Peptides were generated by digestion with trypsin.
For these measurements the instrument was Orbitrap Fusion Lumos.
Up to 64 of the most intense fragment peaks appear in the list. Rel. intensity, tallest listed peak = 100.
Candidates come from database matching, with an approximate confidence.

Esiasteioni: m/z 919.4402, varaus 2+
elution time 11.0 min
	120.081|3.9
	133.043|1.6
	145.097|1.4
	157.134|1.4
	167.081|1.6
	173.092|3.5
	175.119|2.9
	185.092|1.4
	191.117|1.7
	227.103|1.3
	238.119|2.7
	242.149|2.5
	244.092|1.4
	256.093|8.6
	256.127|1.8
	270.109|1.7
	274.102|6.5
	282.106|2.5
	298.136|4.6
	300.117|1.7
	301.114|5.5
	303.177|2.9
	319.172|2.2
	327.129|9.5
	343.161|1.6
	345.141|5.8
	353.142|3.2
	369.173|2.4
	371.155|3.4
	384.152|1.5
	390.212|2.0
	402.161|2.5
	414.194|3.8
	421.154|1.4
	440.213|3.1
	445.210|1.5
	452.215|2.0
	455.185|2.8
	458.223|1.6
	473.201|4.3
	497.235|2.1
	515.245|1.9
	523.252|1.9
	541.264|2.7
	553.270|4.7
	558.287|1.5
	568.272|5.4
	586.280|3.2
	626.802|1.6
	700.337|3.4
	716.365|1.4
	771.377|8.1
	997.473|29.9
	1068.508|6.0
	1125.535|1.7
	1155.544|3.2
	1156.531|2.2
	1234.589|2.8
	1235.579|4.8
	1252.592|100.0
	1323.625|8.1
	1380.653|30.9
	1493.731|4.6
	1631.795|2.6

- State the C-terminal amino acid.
  The residue is arginine (R).

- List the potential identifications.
  GDTALGAPSAPEAFYAGSR (99%)

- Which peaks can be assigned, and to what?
  120.081 [imm. F]; 145.097 [internal-TA-28]; 167.081 [internal-PS-18]; 173.092 [internal-TA]; 175.119 [y1]; 185.092 [internal-PS]; 227.103 [internal-PE]; 238.119 [internal-APS-18]; 242.149 [internal-ALG]; 256.093 [b3-18]; 256.127 [internal-APS]; 274.102 [b3]; 319.172 [y3]; 327.129 [b4-18]; 345.141 [b4]; 369.173 [internal-APEA]; 390.212 [y4]; 440.213 [b5-18]; 445.210 [internal-PEAF]; 458.223 [b5]; 497.235 [b6-18]; 515.245 [b6]; 553.270 [y5]; 558.287 [a7]; 568.272 [b7-18]; 586.280 [b7]; 626.802 [y12^2]; 700.337 [y6]; 771.377 [y7]; 997.473 [y9]; 1068.508 [y10]; 1155.544 [y11]; 1234.589 [y12-18]; 1235.579 [y12-17]; 1252.592 [y12]; 1323.625 [y13]; 1380.653 [y14]; 1493.731 [y15]

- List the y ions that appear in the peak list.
  y1, y3, y4, y5, y6, y7, y9, y10, y11, y12, y13, y14 and y15.

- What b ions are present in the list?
  b3, b4, b5, b6 and b7.

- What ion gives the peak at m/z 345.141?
  The peak at m/z 345.141 is the ion b4, which here means the first 4 residues (GDTA), charge 1+.

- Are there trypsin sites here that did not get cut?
  There are none.